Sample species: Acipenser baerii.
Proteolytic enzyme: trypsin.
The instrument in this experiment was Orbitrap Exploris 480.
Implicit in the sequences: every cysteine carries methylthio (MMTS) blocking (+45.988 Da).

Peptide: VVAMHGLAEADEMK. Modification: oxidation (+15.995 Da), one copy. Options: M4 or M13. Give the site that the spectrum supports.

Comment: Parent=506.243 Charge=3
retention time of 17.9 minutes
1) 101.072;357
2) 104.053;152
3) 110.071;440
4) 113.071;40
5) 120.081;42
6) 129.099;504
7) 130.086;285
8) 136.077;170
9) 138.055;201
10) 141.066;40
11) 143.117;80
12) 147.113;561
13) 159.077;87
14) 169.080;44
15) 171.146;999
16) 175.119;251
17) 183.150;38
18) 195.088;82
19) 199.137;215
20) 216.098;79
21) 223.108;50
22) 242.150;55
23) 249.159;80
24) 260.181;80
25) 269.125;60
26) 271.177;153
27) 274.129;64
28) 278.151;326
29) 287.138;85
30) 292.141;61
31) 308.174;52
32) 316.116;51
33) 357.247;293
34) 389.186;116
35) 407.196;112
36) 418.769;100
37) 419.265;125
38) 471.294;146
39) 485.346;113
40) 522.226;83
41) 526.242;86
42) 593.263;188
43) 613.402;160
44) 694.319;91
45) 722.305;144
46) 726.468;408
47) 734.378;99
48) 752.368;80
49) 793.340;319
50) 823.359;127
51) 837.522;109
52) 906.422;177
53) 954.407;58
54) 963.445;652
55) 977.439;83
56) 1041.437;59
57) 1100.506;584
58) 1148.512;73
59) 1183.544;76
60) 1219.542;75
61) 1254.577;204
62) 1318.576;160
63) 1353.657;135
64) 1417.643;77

For y2 at 278.151, y9 at 963.445 and y10 at 1100.506, M4 gives a match and placement on M13 gives none. Site = M4; peptide = VVAM[Oxidation]HGLAEADEMK.

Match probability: 99%
Assignments: imm. M (104.053), imm. H (110.071), y1-NH3 (130.086), y1 (147.113), int. HG (195.088), int. GLA (242.150), y2 (278.151), int. HGL (308.174), int. EAD (316.116), y3-H2O (389.186), y3 (407.196), y4 (522.226), y5 (593.263), y6 (722.305), y7 (793.340), y8 (906.422), y9 (963.445), y10 (1100.506), y11-CH4SO (1183.544), y12-CH4SO (1254.577), y12 (1318.576), y13 (1417.643)